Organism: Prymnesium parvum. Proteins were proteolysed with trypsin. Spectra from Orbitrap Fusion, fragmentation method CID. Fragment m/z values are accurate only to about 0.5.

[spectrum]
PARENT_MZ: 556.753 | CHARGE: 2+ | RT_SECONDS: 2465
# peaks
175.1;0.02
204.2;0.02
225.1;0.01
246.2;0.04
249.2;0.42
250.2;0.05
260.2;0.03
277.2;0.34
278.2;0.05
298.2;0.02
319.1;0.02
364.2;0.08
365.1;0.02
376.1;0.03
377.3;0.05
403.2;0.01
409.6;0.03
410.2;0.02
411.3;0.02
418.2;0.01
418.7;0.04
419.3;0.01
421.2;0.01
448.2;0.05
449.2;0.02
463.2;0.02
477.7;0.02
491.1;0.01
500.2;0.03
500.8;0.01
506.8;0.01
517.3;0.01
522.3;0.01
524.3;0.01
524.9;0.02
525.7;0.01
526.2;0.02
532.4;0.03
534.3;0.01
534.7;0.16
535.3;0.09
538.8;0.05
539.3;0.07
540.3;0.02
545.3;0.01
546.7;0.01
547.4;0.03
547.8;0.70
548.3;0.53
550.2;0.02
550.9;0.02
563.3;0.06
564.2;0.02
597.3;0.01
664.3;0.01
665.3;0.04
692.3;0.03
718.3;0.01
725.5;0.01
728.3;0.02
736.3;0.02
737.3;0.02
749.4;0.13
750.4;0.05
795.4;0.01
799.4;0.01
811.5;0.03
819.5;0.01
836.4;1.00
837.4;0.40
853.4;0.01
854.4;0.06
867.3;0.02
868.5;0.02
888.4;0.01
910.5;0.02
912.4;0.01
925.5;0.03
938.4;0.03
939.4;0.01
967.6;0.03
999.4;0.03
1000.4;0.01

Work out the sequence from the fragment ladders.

Since the precursor at m/z 556.753 has charge 2+, its neutral mass is 1111.491 Da.

y-ion ladder, read starting at the C-terminus, from H2O plus a proton (19.018):
y1 175.1: +156.1 = R
y2 246.2: +71.1 = A
y3 377.3: +131.1 = M
y4 448.2: +70.9 = A
y5 563.3: +115.1 = D
y6 692.3: +129.0 = E
y7 749.4: +57.1 = G
y8 836.4: +87.0 = S
y9 999.4: +163.0 = Y
How far from the last y ion to MH+? 113.1 = L/I

b series (read from the N-terminus; start 1.007, a proton):
b2 277.2: +276.2 = a mass that would fit E + F, or E + M(+15.99), or L/I + Y
b3 364.2: +87.0 = S
b(n) 550.2: +186.0 = a mass that would fit W, or A + D, or E + G, or S + V
b(n) 665.3: +115.1 = D
b(n) 867.3: +202.0 = a mass that would fit A + M, or D + S, or T + T
b(n) 938.4: +71.1 = A
Interval from the last b ion to the full peptide (MH+ less H2O): 156.1 = R

This spectrum was matched to LYSGEDAMAR, which has a computed mass of 1111.497 Da. These steps cannot tell L from I.

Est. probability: 0.99
Labelled peaks:
- 175.1: y1
- 246.2: y2
- 249.2: a2
- 260.2: b2-NH3
- 277.2: b2
- 364.2: b3
- 365.1: b3 M+1
- 377.3: y3
- 418.7: y8++
- 448.2: y4
- 449.2: y4 M+1
- 500.2: y9++
- 532.4: b5-H2O
- 547.8: prec-H2O++
- 550.2: b5
- 563.3: y5
- 564.2: y5 M+1
- 665.3: b6
- 692.3: y6
- 749.4: y7
- 750.4: y7 M+1
- 836.4: y8
- 837.4: y8 M+1
- 867.3: b8
- 868.5: b8 M+1
- 938.4: b9
- 939.4: b9 M+1
- 999.4: y9
- 1000.4: y9 M+1